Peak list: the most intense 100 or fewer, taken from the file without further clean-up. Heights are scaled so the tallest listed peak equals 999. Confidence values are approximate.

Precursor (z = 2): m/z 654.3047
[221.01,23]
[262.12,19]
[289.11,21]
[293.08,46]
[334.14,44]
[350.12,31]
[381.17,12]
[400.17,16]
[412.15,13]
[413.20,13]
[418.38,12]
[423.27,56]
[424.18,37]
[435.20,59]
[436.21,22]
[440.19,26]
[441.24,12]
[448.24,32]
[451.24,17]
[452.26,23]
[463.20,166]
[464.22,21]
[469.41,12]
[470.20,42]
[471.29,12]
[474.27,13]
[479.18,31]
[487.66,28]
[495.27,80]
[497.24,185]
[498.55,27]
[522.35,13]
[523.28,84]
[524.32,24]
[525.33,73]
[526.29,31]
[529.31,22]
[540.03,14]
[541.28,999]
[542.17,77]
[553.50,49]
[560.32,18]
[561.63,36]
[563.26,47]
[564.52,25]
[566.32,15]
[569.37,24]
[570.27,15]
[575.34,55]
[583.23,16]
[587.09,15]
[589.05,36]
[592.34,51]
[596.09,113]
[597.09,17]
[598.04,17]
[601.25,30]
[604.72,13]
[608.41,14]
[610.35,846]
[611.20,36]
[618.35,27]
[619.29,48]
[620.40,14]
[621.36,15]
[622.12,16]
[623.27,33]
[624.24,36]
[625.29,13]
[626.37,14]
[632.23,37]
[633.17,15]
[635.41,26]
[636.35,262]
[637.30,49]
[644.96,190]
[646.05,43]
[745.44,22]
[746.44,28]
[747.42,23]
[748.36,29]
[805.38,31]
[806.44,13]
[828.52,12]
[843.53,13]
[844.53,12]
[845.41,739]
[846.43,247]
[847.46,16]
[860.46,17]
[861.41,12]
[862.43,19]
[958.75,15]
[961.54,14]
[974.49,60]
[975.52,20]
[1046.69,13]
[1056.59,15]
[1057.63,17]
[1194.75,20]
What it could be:
* IGYEPGQDWSR	99%
PTMs: none; Chemical formula: C58H82N16O19; Calculated monoisotopic mass: 1306.5942 Da; Explained intensity: 28%; Bonds covered: 6 of 10; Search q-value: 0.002; Source protein: PLL-like beta propeller domain-containing protein (HNR31_000957, A0A7V9Z505); Species: Thermaerobacillus caldiproteolyticus; Precursor neutral mass: 1306.595 Da; Order not fixed by the main ion series: I1-G2, G6-Q7, W9-R11
Ions assigned: 334.14 = b3; 423.27 = y7^2; 435.20 = a4; 448.24 = y3; 463.20 = b4; 464.22 = b4 13C; 563.26 = y4; 569.37 = y9^2; 644.96 = precursor-18^2; 745.44 = b7; 748.36 = y6; 845.41 = y7; 846.43 = y7 13C; 974.49 = y8; 975.52 = y8 13C

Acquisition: The origin of the sample is Thermaerobacillus caldiproteolyticus. Digestion was done with trypsin. The instrument was LTQ Orbitrap Elite, and the fragmentation method was CID. Fragment masses are of low resolution, good to about 0.5 m/z.